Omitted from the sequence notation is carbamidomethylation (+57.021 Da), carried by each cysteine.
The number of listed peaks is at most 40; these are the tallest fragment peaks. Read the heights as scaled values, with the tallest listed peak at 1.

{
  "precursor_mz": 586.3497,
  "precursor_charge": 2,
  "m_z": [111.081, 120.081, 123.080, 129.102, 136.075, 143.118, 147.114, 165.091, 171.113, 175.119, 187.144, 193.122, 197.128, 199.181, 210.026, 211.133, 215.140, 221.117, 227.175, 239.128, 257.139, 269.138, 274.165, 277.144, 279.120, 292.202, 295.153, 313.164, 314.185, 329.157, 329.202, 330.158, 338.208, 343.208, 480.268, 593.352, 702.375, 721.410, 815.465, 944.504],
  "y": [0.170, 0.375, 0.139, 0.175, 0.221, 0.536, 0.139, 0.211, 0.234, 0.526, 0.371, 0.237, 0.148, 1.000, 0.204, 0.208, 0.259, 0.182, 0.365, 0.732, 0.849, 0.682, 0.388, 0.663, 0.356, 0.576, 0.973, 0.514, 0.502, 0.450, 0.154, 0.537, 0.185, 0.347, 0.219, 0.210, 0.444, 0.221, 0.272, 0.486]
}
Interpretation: (-17.03)-QLLLQLHPAR
ID confidence: probable
Next best: -
Modified residues: cyclisation to pyroglutamate on the N-terminus | Elemental formula: C54H90N16O13 | Intensity explained: 12%
Peak identities: y1 175.119 | y3 343.208 | y6 721.410 | y4 480.268 | y5 593.352 | b3 338.208 | a2 197.128

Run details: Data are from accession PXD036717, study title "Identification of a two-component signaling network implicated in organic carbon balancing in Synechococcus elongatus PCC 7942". Derived from Synechococcus elongatus PCC 7942 = FACHB-805. Conditions of this sample: strain: PCC 7942; material: cells; genotype: sucrose export strain (CscB-SPS); extract: streptavidin-enriched biotinylated proteins; comparison: RpaA-APEX2 bait versus parent strain without fusion. Protease used: trypsin. Spectra from Q Exactive. Where isotope peaks gave a fragment's charge, it was converted to its singly charged m/z.